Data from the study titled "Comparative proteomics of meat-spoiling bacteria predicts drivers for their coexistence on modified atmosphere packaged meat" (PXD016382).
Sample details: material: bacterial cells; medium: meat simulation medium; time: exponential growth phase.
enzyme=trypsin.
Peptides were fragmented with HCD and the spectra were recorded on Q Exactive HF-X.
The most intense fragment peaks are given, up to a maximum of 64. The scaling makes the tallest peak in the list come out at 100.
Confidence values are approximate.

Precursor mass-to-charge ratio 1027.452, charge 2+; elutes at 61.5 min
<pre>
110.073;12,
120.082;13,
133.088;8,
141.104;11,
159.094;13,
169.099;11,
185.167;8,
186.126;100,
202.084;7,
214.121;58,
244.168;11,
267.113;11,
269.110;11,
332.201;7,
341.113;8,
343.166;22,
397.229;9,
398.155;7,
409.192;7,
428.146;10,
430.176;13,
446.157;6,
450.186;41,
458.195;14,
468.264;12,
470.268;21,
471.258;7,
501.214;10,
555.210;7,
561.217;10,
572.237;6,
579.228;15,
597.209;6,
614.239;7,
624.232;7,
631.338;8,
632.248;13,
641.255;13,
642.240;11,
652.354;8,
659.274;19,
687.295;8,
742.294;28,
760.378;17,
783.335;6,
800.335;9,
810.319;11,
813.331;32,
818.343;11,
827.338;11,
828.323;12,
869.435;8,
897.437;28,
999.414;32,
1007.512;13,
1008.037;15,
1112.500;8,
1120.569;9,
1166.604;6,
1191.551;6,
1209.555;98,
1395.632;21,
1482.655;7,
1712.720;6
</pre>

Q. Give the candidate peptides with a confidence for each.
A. NVEDNSWPIWAYEHMY, probability 99%

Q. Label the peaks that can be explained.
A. {"110.073": "immonium H", "159.094": "immonium W", "186.126": "a2", "202.084": "NS internal", "214.121": "b2", "267.113": "EH internal", "269.110": "HM internal", "343.166": "b3", "397.229": "WPI internal", "398.155": "EHM internal", "430.176": "YEH internal", "446.157": "EDNS internal", "450.186": "y3", "458.195": "b4", "468.264": "PIWA internal", "501.214": "AYEH internal", "555.210": "b5-17", "561.217": "y4-18", "572.237": "b5", "579.228": "y4", "641.255": "b6-18", "642.240": "b6-17", "659.274": "b6", "742.294": "y5", "760.378": "PIWAYE internal", "813.331": "y6", "827.338": "b7-18", "828.323": "b7-17", "999.414": "y7", "1112.500": "y8", "1191.551": "y9-18", "1209.555": "y9", "1395.632": "y10", "1482.655": "y11"}

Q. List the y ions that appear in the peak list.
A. y3, y4, y5, y6, y7, y8, y9, y10 and y11.

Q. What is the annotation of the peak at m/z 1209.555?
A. That's y9 at m/z 1209.555, in other words the last 9 residues (PIWAYEHMY), charge 1+.

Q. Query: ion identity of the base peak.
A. m/z 186.126 represents a2, namely the first 2 residues (NV), charge 1+, minus CO.

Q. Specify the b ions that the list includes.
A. b2, b3, b4, b5 and b6.